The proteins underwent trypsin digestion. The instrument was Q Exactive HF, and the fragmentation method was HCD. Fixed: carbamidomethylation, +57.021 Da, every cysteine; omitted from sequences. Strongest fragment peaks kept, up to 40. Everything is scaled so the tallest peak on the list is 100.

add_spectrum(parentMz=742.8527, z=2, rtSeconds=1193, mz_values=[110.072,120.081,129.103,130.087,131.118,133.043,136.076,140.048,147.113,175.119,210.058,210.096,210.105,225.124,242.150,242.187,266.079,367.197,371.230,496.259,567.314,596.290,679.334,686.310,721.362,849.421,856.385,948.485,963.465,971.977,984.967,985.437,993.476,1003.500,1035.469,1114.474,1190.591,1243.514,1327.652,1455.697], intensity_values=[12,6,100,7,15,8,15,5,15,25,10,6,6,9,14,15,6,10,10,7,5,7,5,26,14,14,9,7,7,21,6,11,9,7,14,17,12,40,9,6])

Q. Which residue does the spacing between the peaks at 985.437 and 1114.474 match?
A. The spacing of 129.037 matches glutamate (E), whose residue mass is 129.043.

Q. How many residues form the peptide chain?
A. Number of residues: 12.

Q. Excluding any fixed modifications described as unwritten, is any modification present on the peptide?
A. No, nothing to report.

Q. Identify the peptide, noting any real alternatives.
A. LKEEECESLGYK
Match probability: 99%

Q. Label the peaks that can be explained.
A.
| m/z | ion |
|---|---|
| 129.103 | y1-H2O |
| 130.087 | y1-NH3 |
| 133.043 | imm C(cam) |
| 136.076 | imm Y |
| 147.113 | y1 |
| 242.187 | b2 |
| 367.197 | y3 |
| 371.230 | b3 |
| 567.314 | y5 |
| 679.334 | y6-NH3 |
| 686.310 | y11^2 |
| 856.385 | y7 |
| 985.437 | y8 |
| 1114.474 | y9 |
| 1243.514 | y10 |

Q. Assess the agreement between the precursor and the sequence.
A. Calc. m/z 742.8505, error +3.0 ppm.

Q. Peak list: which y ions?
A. y1, y3, y5, y7, y8, y9, y10 and y11.